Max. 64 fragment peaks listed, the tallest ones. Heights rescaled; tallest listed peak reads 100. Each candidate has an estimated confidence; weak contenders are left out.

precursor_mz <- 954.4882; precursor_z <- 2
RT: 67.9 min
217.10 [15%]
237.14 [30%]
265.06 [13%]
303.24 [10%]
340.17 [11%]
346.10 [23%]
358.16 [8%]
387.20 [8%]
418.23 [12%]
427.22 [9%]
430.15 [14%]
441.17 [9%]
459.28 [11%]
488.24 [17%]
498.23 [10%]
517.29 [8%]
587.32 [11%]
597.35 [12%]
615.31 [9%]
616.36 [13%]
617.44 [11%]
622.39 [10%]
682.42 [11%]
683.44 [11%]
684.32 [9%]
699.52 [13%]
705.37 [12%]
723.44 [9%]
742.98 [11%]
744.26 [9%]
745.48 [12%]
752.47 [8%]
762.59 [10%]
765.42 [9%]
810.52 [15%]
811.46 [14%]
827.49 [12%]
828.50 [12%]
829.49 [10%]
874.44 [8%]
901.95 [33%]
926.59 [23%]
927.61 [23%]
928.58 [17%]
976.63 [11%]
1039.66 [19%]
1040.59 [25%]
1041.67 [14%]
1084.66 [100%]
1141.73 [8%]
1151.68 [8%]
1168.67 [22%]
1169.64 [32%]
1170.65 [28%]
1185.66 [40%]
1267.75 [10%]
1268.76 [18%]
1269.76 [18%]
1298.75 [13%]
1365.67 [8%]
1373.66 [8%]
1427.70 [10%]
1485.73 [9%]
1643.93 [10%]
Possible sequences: {"TYTDELTPIESAVSVFK(+8.01)": 0.99}
Modifications: a heavy SILAC label on K17
Calculated mass: 1906.9655 Da
Matched intensity: 32%
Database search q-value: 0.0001
Source protein: NADH dehydrogenase [ubiquinone] iron-sulfur protein 3, mitochondrial (NDUFS3, O75489)
Organism: Homo sapiens
Order not fixed by the main ion series: T1-Y2, T3-D4, P8-I9, S11-A12, S14-K17
Assignments: y4 (488.24) | y5 (587.32) | y7 (745.48) | y8 (874.44) | y10 (1084.66) | y11 (1185.66) | y12 (1298.75) | y13 (1427.70) | y15 (1643.93) | b2 (265.06) | b6 (723.44) | y11-NH3 (1168.67) | b6-H2O (705.37) | a2 (237.14)

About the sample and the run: Source species: Homo sapiens. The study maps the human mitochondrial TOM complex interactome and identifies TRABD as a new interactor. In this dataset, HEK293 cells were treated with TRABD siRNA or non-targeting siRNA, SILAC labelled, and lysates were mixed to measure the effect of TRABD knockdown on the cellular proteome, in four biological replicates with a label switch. enzyme=trypsin. Run on Orbitrap Ascend, fragmented with HCD. Expect fragment mass errors of up to 0.5 m/z.